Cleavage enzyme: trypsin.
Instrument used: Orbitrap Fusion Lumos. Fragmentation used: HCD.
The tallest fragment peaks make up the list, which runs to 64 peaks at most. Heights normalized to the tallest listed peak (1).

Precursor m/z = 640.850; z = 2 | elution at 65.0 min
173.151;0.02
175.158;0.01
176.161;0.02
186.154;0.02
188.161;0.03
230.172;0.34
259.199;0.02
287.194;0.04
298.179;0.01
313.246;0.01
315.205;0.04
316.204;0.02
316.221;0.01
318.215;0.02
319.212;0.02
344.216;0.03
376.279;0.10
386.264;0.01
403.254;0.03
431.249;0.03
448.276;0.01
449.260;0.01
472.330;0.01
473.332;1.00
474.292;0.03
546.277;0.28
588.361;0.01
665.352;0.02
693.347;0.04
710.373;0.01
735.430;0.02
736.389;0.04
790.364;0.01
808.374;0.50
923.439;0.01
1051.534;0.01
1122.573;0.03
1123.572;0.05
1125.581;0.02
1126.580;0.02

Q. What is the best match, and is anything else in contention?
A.
* (tmt)-GGSDFDPK(tmt)	99%

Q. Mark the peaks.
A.
376.279 → y1
473.332 → y2
588.361 → y3
735.430 → y4
287.194 → b1
344.216 → b2
431.249 → b3
546.277 → b4
693.347 → b5
808.374 → b6
790.364 → b6-H2O
259.199 → a1
316.221 → a2
403.254 → a3
665.352 → a5
230.172 → cleaved tag

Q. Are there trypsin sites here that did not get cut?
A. Missed cleavages: none.

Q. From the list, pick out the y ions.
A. y1, y2, y3 and y4.

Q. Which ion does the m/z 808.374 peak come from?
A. m/z 808.374 is assigned as b6, that is, the first 6 residues (GGSDFD), charge 1+.

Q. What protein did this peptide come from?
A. Glutamate dehydrogenase (Dhaf_4852, B8G0B1), residues 126 to 133.